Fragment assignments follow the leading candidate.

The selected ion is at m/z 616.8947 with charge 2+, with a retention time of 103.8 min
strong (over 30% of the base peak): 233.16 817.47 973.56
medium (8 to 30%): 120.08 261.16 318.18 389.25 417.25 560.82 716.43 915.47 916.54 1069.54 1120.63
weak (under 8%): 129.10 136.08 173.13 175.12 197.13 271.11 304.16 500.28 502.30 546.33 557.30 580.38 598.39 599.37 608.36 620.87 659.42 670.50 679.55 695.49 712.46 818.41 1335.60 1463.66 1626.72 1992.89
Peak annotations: none made
Sequence: no reliable match
Observed mass: 1231.775 Da

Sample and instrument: The digestion used trypsin. MS/MS acquired on Orbitrap Fusion Lumos.